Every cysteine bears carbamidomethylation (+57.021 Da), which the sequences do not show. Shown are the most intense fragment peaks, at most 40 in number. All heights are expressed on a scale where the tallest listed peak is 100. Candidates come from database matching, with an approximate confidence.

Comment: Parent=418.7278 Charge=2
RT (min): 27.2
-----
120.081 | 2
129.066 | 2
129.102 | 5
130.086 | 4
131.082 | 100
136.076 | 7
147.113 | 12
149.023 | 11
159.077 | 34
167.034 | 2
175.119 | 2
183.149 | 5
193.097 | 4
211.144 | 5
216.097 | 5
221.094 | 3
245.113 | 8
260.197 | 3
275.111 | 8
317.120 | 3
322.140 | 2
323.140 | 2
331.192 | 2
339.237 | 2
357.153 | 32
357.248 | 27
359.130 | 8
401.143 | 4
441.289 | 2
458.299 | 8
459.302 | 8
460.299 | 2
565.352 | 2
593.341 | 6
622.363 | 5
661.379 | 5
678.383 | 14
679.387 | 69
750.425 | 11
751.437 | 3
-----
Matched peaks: [(129.066, "int AG"), (129.102, "y1-H2O"), (130.086, "y1-NH3"), (131.082, "a2"), (136.076, "imm(Y)"), (147.113, "y1"), (159.077, "b2"), (183.149, "int PL-CO"), (193.097, "int GY-CO"), (211.144, "int PL"), (216.097, "b3"), (221.094, "int GY"), (260.197, "y2"), (322.140, "int GYT"), (339.237, "y3-H2O"), (357.248, "y3"), (458.299, "y4"), (678.383, "y6")]
First choice: SAGYTPLK
Assignment confidence: very high
Other possibilities: nothing close
Chemical formula: C38H61N9O12
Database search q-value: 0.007
From protein: Carboxypeptidase (AO090103000026, Q2TZ11)
Location: 460-467
Species: Aspergillus oryzae
Observed mass: 835.441 Da
Order not fixed by the main ion series: S1-A2

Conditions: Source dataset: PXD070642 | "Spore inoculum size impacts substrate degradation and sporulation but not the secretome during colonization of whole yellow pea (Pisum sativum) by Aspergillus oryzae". Organisms in this study: Lathyrus oleraceus and Aspergillus oryzae RIB40. Sample conditions: material: aqueous extract of colonized pea; time: 7 days; medium: whole yellow pea (solid-state fermentation). Enzyme used for proteolysis: trypsin. Instrument used: Orbitrap Exploris 480.